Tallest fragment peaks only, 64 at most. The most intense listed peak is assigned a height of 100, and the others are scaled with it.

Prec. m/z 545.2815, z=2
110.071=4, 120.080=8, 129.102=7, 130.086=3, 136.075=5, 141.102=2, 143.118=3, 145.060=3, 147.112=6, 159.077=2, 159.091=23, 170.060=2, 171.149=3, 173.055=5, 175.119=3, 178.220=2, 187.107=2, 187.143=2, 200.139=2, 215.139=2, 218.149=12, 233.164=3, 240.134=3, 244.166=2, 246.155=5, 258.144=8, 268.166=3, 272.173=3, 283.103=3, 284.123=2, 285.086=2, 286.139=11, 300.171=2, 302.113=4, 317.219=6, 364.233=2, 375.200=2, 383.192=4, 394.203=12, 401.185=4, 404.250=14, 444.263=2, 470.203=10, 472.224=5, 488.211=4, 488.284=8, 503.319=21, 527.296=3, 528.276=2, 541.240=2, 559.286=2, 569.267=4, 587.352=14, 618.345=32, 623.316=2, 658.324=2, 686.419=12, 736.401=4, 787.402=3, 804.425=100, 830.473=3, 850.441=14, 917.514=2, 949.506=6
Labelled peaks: y1 +K at 147.112, y2 +A at 218.149, y3 +V at 317.219, y4 +S at 404.250, y5 +V at 503.319, y6 +D at 618.345, y7 +W at 804.425, y8 +I at 917.514, b2 +DG at 173.055, b3 +I at 286.139, b4 +W at 472.224, y1-H2O at 129.102, y1-NH3 at 130.086, y2-H2O at 200.139, y7-NH3 at 787.402, y7-NH3^2+ at 394.203, a2 at 145.060, a3 at 258.144, internal VS at 187.107, internal IW-CO at 272.173, internal IW at 300.171, internal WD at 302.113, internal WDVS at 488.211, imm. W at 159.091
Proposed peptides:
  DGIWDVSVAK	firm
Modified residues: none
Theoretical neutral mass: 1088.5502 Da
Precursor error: -1.6 ppm
Intensity explained: 64%
Backbone bonds with an ion: 8 of 9
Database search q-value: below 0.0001
Organism: Homo sapiens
Residues the ladder does not order: D1-G2

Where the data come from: Sampled organism(s): Homo sapiens. Conditions of this sample: material: retinal pigment epithelium, organelle-enriched fraction; clinical group: no AMD (Minnesota Grading System stage 1). Peptides were generated by digestion with trypsin. For these measurements the instrument was Orbitrap Fusion Lumos.